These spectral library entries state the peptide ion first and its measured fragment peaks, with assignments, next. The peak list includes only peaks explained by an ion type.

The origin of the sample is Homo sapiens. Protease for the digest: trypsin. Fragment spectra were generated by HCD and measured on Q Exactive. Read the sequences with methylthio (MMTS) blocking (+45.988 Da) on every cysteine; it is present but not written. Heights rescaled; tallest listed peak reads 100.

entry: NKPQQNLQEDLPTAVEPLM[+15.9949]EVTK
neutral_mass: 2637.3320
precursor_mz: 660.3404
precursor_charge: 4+
msms:
  181.097: 17  # int. PT-H2O
  199.108: 4  # int. PT
  201.123: 4  # int. VT
  226.119: 17  # b2-NH3
  229.117: 4  # int. DL
  243.143: 11  # b2
  248.160: 8  # y2
  252.134: 9  # int. PTA-H2O
  270.143: 9  # int. PTA
  347.228: 4  # y3
  354.175: 5  # int. PQQ
  369.211: 4  # int. PTAV
  417.224: 36  # y7^2
  468.215: 5  # int. PQQN
  476.270: 4  # y4
  487.220: 14  # int. EPLM[+15.9949]
  498.256: 4  # int. PTAVE
  559.303: 5  # y5-CH4SO
  581.299: 12  # int. PQQNL
  586.285: 5  # int. PLM[+15.9949]EV
  589.776: 4  # b10-NH3^2
  596.313: 4  # b5
  598.279: 11  # b10^2
  623.305: 11  # y5
  672.389: 4  # y6-CH4SO
  692.339: 3  # b6-H2O
  693.324: 4  # b6-NH3
  710.352: 13  # b6
  736.394: 10  # y6
  745.366: 8  # b13-NH3^2
  769.445: 34  # y7-CH4SO
  780.885: 5  # b14-NH3^2
  823.437: 4  # b7
  833.441: 100  # y7
  944.477: 4  # y8-H2O
  951.509: 4  # b8
  962.484: 15  # y8
  1195.572: 11  # b10
  1308.641: 20  # b11
Reliability: high

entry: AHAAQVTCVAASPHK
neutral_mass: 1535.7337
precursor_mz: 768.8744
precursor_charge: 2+
msms:
  110.071: 13  # immonium H
  129.102: 1  # y1-H2O
  181.108: 16  # a2
  207.123: 3  # int. PH-CO
  209.103: 100  # b2
  235.119: 12  # int. PH
  262.129: 8  # b3-H2O
  266.160: 4  # y2-H2O
  271.139: 3  # int. AAQ
  280.140: 54  # b3
  284.172: 8  # y2
  351.177: 18  # b4
  363.215: 5  # y3-H2O
  381.224: 28  # y3
  450.246: 1  # y4-H2O
  451.241: 3  # a5
  468.255: 9  # y4
  479.235: 16  # b5
  539.295: 6  # y5
  550.306: 4  # a6
  578.303: 13  # b6
  610.330: 8  # y6
  709.391: 3  # y7
  733.357: 7  # y14^2
  759.870: 1  # precursor-H2O^2
  760.366: 3  # precursor-NH3^2
  858.396: 6  # y8
  927.411: 3  # b9
  941.434: 1  # y9-H2O
  959.443: 21  # y9
  998.445: 2  # b10
  1040.490: 1  # y10-H2O
  1058.510: 13  # y10
  1186.578: 11  # y11
  1257.605: 17  # y12
  1310.621: 3  # y13-H2O
  1311.625: 3  # y13-NH3
  1328.647: 25  # y13
Reliability: high

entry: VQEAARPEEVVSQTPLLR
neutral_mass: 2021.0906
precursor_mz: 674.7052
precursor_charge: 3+
msms:
  175.118: 21  # y1
  211.107: 11  # b2-NH3
  228.134: 25  # b2
  498.340: 38  # y4
  505.751: 10  # b9^2
  599.385: 24  # y5
  727.442: 10  # y6
  814.479: 71  # y7
  833.463: 13  # y15^2
  833.966: 24  # y15^2 isotope
  897.992: 83  # y16^2
  898.490: 100  # y16^2 isotope
  913.550: 22  # y8
  953.497: 24  # y17-NH3^2
  1010.488: 14  # b9
  1208.620: 10  # b11
Reliability: high

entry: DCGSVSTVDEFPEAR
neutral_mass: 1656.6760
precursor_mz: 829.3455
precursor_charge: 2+
msms:
  158.092: 1  # y1-NH3
  159.112: 4  # int. SV-CO
  175.118: 10  # y1
  187.107: 5  # int. SV
  215.102: 2  # int. VD
  227.102: 3  # int. PE
  237.035: 19  # a2
  246.155: 22  # y2
  265.030: 24  # b2
  294.056: 3  # a3
  298.138: 4  # int. PEA
  322.052: 12  # b3
  375.196: 2  # y3
  381.087: 3  # a4
  391.073: 47  # b4-H2O
  409.083: 19  # b4
  455.223: 13  # y4-NH3
  472.250: 36  # y4
  480.155: 3  # a5
  490.140: 11  # b5-H2O
  508.151: 4  # b5
  602.289: 2  # y5-NH3
  619.318: 36  # y5
  730.351: 4  # y6-H2O
  748.360: 39  # y6
  863.387: 51  # y7
  962.456: 29  # y8
  1063.503: 37  # y9
  1132.518: 5  # y10-H2O
  1150.535: 100  # y10
  1249.603: 18  # y11
  1336.631: 3  # y12
  1393.647: 4  # y13
Reliability: high

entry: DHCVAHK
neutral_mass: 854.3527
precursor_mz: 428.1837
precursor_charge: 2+
msms:
  72.082: 2  # immonium V
  84.081: 46  # immonium K-NH3
  101.108: 2  # immonium K
  110.072: 100  # immonium H
  129.102: 32  # y1-H2O
  130.087: 20  # y1-NH3
  147.113: 18  # y1
  181.108: 7  # int. AH-CO
  209.103: 10  # int. AH
  225.099: 23  # a2
  235.082: 9  # b2-H2O
  253.093: 59  # b2
  266.161: 9  # y2-H2O
  284.171: 14  # y2
  287.063: 3  # int. HC
  308.171: 3  # int. VAH
  355.208: 3  # y3
  370.669: 4  # y6^2
  384.080: 4  # b3-H2O
  402.090: 15  # b3
  457.168: 7  # int. HCVA
  501.157: 13  # b4
  554.187: 3  # b5-H2O
  572.195: 4  # b5
  603.271: 7  # y5
Reliability: high

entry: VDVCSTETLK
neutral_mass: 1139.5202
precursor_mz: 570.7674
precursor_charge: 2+
msms:
  84.045: 10  # immonium E-H2O
  84.081: 19  # immonium K-NH3
  86.097: 40  # immonium L/I
  102.055: 8  # immonium E
  129.102: 37  # y1-H2O
  130.086: 15  # y1-NH3
  147.112: 34  # y1
  187.107: 65  # a2
  187.143: 3  # int. TL-CO
  197.127: 4  # int. TL-H2O
  215.102: 100  # b2
  215.136: 4  # int. TL
  221.076: 10  # int. VC-CO
  231.095: 3  # int. TE
  249.071: 4  # int. VC
  260.195: 9  # y2
  286.175: 4  # a3
  314.169: 13  # b3
  361.242: 18  # y3
  490.284: 3  # y4
  591.335: 8  # y5
  678.365: 40  # y6
  809.350: 4  # y7-H2O
  827.359: 84  # y7
  926.429: 48  # y8
  1041.454: 30  # y9
Reliability: high